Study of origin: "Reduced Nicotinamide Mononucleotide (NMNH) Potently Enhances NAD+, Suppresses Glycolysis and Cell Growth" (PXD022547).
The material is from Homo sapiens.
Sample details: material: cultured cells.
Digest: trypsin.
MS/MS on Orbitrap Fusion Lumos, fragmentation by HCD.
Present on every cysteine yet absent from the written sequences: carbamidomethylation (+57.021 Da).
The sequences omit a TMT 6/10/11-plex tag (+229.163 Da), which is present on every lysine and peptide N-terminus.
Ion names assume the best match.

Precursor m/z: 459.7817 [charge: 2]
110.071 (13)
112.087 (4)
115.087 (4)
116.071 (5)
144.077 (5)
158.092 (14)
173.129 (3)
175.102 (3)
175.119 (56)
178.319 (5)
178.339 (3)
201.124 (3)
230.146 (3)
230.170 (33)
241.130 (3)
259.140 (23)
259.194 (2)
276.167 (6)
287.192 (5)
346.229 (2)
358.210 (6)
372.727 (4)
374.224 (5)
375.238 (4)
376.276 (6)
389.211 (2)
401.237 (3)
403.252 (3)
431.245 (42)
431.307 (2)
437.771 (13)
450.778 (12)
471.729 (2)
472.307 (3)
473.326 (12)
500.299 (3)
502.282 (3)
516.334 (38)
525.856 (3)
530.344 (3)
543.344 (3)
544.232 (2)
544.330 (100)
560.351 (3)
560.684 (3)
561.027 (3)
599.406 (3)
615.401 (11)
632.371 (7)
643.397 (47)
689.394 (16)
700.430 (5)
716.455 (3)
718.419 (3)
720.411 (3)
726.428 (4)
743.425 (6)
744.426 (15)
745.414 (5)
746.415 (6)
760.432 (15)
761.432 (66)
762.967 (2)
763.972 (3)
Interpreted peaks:
175.119: y1
276.167: y2
375.238: y3
632.371: y6
287.192: b1
374.224: b2
431.245: b3
544.330: b4
643.397: b5
158.092: y1-NH3
259.140: y2-NH3
358.210: y3-NH3
726.428: b6-H2O
259.194: a1
346.229: a2
403.252: a3
516.334: a4
615.401: a5
450.778: precursor-H2O++
173.129: VT-CO internal
201.124: VT internal
112.087: imm(R-NH3)
230.170: cleaved tag
ID: GSGIVTR (65%); GSGLVTR (35%)
Precursor neutral mass: 917.549 Da